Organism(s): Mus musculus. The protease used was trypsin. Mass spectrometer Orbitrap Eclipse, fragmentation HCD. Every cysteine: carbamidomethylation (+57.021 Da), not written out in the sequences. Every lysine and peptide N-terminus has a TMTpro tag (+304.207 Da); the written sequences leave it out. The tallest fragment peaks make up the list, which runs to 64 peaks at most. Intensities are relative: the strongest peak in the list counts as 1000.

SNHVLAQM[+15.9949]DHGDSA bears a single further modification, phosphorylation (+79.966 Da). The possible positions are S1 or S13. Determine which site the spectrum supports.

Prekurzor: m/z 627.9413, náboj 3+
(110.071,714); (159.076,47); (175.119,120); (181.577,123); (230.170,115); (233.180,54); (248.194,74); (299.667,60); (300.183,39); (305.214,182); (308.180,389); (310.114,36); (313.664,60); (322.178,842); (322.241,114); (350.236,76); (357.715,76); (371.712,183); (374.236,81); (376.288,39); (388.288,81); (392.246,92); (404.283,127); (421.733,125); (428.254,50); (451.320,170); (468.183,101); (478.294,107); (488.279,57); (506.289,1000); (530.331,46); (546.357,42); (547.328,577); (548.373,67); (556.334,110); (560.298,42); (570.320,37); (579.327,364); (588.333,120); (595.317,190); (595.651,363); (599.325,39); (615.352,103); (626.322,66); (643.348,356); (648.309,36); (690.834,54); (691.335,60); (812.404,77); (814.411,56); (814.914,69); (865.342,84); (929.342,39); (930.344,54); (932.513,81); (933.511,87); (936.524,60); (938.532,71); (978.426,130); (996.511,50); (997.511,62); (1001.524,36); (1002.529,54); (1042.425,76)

The modification is on S13: SNHVLAQM[+15.9949]DHGDS[+79.9663]A. With the modification on S13 there is a fit to b3^2+ at 322.178, b2 at 506.289 and b3 at 643.348; with it on S1 there is not.

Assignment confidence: 99%
Fragment matches: 110.071 is Imm-H | 159.076 is y2-H3PO4 | 305.214 is cleaved tag | 310.114 is internal DHG | 313.664 is b3-NH3^2+ | 322.178 is b3^2+ | 371.712 is b4^2+ | 392.246 is b1 | 428.254 is b5^2+ | 468.183 is y5-H3PO4 | 478.294 is a2 | 488.279 is b2-H2O | 506.289 is b2 | 615.352 is a3 | 626.322 is b3-NH3 | 643.348 is b3 | 929.342 is y9-H3PO4 | 1042.425 is y10-H3PO4